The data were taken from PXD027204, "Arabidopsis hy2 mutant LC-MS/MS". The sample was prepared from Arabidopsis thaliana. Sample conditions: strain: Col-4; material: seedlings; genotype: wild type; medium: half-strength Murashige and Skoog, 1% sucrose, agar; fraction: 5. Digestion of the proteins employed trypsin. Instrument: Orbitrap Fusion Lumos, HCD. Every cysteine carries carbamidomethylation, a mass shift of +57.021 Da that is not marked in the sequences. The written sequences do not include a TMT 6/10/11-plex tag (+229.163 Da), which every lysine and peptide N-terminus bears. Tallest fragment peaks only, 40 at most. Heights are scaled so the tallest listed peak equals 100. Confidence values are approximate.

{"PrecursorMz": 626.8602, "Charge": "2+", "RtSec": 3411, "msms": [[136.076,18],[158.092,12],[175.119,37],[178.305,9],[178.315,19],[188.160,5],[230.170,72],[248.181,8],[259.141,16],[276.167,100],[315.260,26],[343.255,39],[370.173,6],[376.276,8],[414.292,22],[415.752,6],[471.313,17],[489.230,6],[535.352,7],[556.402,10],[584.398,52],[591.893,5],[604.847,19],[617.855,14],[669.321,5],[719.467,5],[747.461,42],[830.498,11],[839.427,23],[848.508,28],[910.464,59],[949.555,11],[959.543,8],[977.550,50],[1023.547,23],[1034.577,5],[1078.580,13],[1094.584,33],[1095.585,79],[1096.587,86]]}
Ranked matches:
#1 LAGLYTETR | 0.99
PTMs: only the fixed ones
Monoisotopic mass: 1251.7026 Da
Precursor error: +2.6 ppm
Cleavages seen: 8 of 8
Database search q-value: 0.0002
Fragment ions: imm. Y 136.076, y_1-NH3 158.092, y_1 175.119, whole tag 230.170, y_2-NH3 259.141, y_2 276.167, a_1 315.260, b_1 343.255, b_2 414.292, b_3 471.313, y_4-NH3 489.230, a_4 556.402, b_4 584.398, precursor-H2O(2+) 617.855, y_5 669.321, a_5 719.467, b_5 747.461, b_6-H2O 830.498, y_7 839.427, b_6 848.508, y_8 910.464, a_7 949.555, b_7-H2O 959.543, b_7 977.550